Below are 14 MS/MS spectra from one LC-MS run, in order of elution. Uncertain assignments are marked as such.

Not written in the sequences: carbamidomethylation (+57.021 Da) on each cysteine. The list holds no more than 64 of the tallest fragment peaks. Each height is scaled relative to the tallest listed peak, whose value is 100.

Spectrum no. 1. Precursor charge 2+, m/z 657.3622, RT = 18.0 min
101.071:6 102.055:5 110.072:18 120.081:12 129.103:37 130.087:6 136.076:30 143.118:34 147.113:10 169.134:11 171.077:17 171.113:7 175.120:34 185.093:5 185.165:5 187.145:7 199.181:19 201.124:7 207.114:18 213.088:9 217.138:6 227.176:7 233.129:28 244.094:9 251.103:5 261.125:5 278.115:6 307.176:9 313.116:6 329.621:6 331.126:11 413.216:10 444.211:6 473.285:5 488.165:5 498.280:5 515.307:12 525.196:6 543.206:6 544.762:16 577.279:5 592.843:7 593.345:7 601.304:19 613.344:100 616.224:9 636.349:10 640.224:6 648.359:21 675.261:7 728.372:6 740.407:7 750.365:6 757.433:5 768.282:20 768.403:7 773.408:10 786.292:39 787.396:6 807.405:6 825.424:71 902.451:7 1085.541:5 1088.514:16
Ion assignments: {"175.120": "y1+", "648.359": "prec-H2O++", "515.307": "y4+", "331.126": "b3+", "593.345": "y10++ isotope", "740.407": "y6-NH3+", "592.843": "y10++", "444.211": "b4+", "313.116": "b3-H2O+", "757.433": "y6+", "498.280": "y4-NH3+", "102.055": "a1+"}
Interpretation: ESNILLEPSRR, probability 90%
Modifications: none

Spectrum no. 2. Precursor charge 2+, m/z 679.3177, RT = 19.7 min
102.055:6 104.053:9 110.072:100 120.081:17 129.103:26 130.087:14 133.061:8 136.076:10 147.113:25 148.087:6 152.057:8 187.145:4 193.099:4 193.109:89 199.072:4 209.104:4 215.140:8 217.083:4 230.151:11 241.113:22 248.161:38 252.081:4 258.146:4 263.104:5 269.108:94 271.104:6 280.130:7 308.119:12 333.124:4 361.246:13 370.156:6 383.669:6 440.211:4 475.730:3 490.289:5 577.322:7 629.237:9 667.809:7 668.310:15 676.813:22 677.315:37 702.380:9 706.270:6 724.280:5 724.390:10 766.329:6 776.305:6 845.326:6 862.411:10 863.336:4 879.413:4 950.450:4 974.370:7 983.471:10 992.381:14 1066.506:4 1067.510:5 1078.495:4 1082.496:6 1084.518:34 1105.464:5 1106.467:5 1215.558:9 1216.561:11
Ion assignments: -
Interpretation: no peptide assigned

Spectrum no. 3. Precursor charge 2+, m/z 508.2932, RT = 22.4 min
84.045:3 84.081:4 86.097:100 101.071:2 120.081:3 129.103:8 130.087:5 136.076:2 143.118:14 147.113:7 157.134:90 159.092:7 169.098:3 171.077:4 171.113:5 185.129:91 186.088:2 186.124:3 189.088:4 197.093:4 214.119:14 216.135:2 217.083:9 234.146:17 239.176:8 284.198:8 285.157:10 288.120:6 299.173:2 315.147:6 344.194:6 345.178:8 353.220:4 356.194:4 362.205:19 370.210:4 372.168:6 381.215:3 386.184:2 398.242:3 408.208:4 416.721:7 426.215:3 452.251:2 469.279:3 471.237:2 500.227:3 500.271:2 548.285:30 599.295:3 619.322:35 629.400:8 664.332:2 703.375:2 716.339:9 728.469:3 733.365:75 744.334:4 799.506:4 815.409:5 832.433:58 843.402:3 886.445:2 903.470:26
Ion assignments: {"86.097": "immonium L/I", "217.083": "b2+", "629.400": "y6+", "129.103": "y1-H2O+", "147.113": "y1+", "288.120": "b3+", "130.087": "y1-NH3+", "799.506": "y8+", "189.088": "a2+", "84.081": "immonium K-NH3", "728.469": "y7+"}
Interpretation: TDAVGNVVLK, probability 55%
Looks chimeric with: LAVNAWQSK (2+), giving b2+ 185.129, y2+ 234.146, b3+ 284.198, y3+ 362.205, b4+ 398.242, b5+ 469.279, y4+ 548.285, y5+ 619.322, y6+ 733.365, y7+ 832.433, y8+ 903.470

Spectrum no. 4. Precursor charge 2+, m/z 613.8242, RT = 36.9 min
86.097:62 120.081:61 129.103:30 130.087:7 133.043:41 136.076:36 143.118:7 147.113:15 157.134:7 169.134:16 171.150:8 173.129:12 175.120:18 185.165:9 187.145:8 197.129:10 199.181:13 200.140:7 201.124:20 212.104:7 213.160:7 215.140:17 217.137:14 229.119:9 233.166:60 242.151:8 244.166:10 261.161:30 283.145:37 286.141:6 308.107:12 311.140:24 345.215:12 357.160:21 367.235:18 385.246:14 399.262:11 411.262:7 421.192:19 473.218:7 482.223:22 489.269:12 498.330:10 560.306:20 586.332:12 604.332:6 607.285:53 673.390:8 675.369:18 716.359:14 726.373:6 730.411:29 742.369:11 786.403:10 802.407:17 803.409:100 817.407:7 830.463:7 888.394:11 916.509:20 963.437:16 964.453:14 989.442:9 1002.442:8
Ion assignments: {"86.097": "immonium L/I", "120.081": "immonium F", "283.145": "a2+", "136.076": "immonium Y", "129.103": "y1-H2O+", "311.140": "b2+", "916.509": "y8+", "675.369": "y6+", "147.113": "y1+", "786.403": "y7-NH3+", "130.087": "y1-NH3+", "604.332": "y5+"}
Interpretation: YFIQATDQLK, probability 80%

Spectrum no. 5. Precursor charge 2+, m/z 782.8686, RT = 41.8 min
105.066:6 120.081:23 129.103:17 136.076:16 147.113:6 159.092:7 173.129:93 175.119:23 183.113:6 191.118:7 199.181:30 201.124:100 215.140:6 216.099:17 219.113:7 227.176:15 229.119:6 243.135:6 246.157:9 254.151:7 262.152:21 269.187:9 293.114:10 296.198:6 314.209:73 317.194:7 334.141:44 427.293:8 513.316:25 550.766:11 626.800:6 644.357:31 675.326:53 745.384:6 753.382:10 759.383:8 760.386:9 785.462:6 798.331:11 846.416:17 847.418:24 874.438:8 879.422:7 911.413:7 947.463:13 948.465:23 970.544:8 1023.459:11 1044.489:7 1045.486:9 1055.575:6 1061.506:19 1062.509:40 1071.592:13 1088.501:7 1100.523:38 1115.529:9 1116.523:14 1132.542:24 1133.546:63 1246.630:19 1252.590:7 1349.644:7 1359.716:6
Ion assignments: {"675.326": "y11++", "175.119": "y1+", "262.152": "y2+", "216.099": "b2+", "136.076": "immonium Y", "798.331": "y6+", "1349.644": "y11+", "911.413": "y7+", "1252.590": "y10+", "626.800": "y10++"}
Interpretation: SQPPMLIYEEDSR, probability 75%

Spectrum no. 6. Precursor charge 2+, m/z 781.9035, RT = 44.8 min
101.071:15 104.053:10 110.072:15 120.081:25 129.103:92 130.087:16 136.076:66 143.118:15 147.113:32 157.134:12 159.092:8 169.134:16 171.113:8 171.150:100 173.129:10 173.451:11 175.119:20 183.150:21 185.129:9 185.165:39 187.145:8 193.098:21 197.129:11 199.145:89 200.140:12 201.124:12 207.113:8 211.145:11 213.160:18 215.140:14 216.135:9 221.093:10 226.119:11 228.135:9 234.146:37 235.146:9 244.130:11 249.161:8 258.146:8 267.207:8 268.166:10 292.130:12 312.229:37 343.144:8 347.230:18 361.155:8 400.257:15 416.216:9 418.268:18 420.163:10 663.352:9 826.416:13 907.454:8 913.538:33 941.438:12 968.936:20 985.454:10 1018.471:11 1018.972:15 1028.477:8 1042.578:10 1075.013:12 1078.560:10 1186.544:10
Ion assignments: -
Interpretation: unidentified

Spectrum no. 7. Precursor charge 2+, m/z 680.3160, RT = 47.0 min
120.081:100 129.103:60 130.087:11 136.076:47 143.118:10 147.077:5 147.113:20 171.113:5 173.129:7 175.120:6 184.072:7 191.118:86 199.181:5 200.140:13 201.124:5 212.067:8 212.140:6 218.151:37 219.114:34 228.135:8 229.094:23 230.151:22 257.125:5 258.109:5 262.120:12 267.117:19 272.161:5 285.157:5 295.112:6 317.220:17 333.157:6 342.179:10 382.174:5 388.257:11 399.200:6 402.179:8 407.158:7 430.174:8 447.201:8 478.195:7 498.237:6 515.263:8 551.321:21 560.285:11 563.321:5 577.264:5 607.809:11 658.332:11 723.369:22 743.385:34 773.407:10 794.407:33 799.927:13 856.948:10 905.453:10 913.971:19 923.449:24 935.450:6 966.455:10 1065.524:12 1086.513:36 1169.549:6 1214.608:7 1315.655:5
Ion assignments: {"136.076": "immonium Y", "267.117": "a2+", "1065.524": "y9+", "966.455": "y8+", "295.112": "b2+", "175.120": "y1+"}
Interpretation: YMVDDEVGYLR, probability 40%

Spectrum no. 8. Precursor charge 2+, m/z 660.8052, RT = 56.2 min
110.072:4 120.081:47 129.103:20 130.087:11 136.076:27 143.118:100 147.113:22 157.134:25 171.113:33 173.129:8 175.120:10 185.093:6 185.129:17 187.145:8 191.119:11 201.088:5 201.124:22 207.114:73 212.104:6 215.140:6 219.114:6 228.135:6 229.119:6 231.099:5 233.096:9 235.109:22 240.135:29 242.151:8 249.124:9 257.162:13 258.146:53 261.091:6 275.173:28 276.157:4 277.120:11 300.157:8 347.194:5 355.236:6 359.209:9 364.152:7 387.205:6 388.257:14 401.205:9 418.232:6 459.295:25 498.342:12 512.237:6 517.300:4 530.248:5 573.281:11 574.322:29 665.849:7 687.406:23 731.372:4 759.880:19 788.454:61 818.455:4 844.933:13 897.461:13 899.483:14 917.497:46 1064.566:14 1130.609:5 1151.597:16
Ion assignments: {"136.076": "immonium Y", "897.461": "y7+", "573.281": "y4+", "175.120": "y1+", "233.096": "a2+", "261.091": "b2+"}
Interpretation: EMYPNLPWDR, probability 45%

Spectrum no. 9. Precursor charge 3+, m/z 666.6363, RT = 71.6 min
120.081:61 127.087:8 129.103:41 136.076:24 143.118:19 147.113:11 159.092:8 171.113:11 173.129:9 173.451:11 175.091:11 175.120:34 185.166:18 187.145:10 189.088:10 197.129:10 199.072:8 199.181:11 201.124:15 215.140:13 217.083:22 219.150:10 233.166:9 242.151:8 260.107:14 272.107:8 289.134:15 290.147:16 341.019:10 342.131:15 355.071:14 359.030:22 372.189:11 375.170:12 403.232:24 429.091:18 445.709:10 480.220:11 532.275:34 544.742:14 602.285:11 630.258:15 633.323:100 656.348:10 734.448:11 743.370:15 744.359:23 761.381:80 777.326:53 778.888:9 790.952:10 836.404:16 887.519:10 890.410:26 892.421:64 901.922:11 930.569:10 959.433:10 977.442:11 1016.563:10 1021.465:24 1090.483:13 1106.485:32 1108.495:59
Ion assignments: -
Interpretation: none found

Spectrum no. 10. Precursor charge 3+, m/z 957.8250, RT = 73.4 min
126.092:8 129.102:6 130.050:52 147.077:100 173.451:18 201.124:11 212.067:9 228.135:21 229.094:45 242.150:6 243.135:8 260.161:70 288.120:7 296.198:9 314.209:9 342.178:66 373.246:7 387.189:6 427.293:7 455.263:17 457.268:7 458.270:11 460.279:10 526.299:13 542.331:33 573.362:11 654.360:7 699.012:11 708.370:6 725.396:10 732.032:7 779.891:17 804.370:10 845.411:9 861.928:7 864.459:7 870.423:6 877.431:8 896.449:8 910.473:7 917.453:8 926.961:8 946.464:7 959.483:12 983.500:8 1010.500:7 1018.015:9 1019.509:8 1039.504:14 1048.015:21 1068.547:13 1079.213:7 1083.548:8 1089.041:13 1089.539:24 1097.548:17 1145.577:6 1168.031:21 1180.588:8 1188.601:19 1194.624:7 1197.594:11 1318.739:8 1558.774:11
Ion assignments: {"147.077": "y1+", "260.161": "y2+", "342.178": "b3+", "130.050": "y1-NH3+", "229.094": "b2+", "228.135": "NI internal", "455.263": "b4+", "201.124": "LS internal", "573.362": "y5+", "460.279": "y4+", "296.198": "ILS-H2O internal", "314.209": "ILS internal", "212.067": "b2-NH3+", "243.135": "y2-NH3+", "427.293": "LSLL internal", "373.246": "y3+", "242.150": "y2-H2O+"}
Interpretation: NNILSQAGQSMLSQANQQTQGVLSLLQ, probability 90%
Modifications: none
Looks chimeric with: SAEVAEEEGFSDIAGVFR (2+), giving b3+ 288.120, b4+ 387.189, y8+ 864.459, y10+ 1068.547, y11+ 1197.594

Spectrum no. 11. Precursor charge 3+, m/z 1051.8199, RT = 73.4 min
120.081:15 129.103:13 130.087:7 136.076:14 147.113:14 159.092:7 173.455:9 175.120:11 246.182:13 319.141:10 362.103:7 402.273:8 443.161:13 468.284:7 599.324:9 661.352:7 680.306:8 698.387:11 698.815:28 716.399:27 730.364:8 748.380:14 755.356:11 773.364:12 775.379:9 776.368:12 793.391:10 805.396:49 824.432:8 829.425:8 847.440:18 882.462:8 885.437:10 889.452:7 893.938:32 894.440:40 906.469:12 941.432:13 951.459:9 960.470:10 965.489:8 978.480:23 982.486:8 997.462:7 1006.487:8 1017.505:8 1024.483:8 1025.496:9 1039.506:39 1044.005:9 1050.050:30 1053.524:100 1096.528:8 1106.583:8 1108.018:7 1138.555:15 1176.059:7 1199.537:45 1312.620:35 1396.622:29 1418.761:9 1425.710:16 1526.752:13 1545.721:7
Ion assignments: -
Interpretation: no confident match

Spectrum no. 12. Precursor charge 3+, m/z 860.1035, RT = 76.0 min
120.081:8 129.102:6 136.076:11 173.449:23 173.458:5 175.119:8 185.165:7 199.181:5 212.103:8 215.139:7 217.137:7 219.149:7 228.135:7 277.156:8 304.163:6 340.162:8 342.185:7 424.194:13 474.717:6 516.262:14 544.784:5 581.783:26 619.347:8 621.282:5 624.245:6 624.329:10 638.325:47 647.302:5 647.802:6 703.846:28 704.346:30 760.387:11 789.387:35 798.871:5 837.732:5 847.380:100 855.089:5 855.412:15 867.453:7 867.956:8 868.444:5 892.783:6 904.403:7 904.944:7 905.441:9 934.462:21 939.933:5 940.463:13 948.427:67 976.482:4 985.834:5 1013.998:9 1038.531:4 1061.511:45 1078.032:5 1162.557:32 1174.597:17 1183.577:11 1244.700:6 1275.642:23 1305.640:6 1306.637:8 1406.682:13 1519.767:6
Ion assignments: {"789.387": "y21+++", "855.412": "y15++", "940.463": "y17++", "1183.577": "y21++", "760.387": "y7+", "1013.998": "y18++", "905.441": "y16++ isotope", "175.119": "y1+", "120.081": "immonium F", "185.165": "a2+", "904.944": "y16++", "798.871": "y14++", "1078.032": "y19++"}
Interpretation: VLPNQFAVLDDMAEFKQEVASAR, probability 90%
Modifications: none
Looks chimeric with: ALSDRYDLPMIMLITPETSEER (3+), giving y2+ 304.163, y5+ 621.282, y7+ 847.380, b8+ 934.462, y8+ 948.427, y9+ 1061.511, b10+ 1162.557, y10+ 1174.597, b11+ 1275.642, y11+ 1305.640, b12+ 1406.682, b13+ 1519.767

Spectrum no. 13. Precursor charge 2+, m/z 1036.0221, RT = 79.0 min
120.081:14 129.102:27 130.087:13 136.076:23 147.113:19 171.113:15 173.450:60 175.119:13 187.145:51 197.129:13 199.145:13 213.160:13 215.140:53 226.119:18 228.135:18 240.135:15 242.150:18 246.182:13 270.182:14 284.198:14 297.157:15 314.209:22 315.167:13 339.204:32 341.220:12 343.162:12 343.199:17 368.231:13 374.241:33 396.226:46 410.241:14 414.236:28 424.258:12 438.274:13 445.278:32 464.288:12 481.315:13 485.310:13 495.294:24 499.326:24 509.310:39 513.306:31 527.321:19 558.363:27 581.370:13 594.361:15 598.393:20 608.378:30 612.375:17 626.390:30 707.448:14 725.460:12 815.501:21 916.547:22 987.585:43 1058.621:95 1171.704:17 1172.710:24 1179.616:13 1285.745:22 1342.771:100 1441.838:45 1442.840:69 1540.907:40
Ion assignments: -
Interpretation: no peptide assigned

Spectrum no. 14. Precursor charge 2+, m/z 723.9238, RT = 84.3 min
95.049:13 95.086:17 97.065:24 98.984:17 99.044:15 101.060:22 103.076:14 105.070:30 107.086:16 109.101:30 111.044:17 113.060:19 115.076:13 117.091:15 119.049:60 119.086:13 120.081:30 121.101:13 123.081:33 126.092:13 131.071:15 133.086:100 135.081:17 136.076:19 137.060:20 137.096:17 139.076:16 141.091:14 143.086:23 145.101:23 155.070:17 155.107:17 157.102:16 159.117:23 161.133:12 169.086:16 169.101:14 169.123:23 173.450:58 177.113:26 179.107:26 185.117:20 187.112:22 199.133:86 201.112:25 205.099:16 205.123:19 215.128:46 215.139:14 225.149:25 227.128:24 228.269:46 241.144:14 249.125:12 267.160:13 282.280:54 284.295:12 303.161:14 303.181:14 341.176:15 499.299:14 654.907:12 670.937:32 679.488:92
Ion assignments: -
Interpretation: not identified

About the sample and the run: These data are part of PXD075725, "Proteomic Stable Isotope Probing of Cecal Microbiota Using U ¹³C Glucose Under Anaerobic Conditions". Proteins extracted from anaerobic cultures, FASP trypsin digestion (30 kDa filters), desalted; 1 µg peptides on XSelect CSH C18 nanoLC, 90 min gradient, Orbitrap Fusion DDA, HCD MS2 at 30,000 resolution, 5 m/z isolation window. Sample details: organism: mouse cecal microbiota; treatment: 100% U-13C glucose labelling; medium: deoxygenated M9 medium with 0.3 g/L sodium thioglycolate; setting: anaerobic incubation. The proteins underwent trypsin digestion. Instrument: Orbitrap Fusion Lumos (fragmentation by HCD).